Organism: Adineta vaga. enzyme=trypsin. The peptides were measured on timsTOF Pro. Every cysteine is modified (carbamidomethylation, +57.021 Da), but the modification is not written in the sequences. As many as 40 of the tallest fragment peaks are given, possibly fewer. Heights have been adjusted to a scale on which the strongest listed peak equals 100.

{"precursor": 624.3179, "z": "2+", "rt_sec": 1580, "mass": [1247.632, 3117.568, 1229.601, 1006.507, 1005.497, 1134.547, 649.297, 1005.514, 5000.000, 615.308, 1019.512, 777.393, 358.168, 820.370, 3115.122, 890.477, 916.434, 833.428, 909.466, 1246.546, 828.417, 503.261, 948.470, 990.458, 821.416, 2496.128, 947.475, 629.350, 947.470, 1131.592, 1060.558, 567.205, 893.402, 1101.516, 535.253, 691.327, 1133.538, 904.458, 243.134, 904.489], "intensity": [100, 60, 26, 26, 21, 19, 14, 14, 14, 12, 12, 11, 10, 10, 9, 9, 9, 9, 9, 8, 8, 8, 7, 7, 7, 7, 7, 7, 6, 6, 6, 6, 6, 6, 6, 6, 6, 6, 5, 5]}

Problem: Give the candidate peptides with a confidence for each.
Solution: LEDLKNDICK
Confidence in the match: 0.99

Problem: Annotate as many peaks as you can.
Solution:
y4 535.253
y5 649.297
y6 777.393
y7 890.477
y8 1005.497
y8++ 503.261
y9 1134.547
b2 243.134
b3 358.168
b7 828.417
b9 1101.516
precursor-H2O++ 615.308
precursor 1247.632
y8 iso1 1006.507

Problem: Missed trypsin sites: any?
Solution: 1, after K5.

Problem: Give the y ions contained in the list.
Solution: y4, y5, y6, y7, y8 and y9.